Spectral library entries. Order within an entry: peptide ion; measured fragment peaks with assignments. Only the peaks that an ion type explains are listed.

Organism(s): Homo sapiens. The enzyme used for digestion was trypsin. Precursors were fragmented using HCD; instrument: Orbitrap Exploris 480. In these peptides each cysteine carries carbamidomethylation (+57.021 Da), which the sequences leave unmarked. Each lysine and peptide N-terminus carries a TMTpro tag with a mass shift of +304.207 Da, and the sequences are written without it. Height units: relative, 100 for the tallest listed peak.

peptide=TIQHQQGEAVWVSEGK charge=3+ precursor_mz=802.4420
110.071 46 immonium H
305.215 49 whole tag
451.320 66 y1
456.765 29 b5++
508.340 33 y2
520.794 32 b6++
549.305 25 b7++
605.314 18 b8-NH3++
613.826 100 b8++
647.403 43 b3
649.344 92 b9++
698.882 29 b10++
724.415 61 y4
823.484 33 y5
1009.568 22 y6
1348.715 17 y10-NH3
Match probability: 99%

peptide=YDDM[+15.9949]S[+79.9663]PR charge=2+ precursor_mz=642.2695
112.087 12 immonium R-NH3
158.093 7 y1-NH3
175.119 35 y1
255.145 11 y2-NH3
272.172 100 y2
305.215 17 whole tag
468.279 9 b1
488.228 14 y4-H3PO4
583.304 23 b2
593.279 33 prec-H3PO4++
670.337 10 a3
698.331 47 b3
Match probability: 99%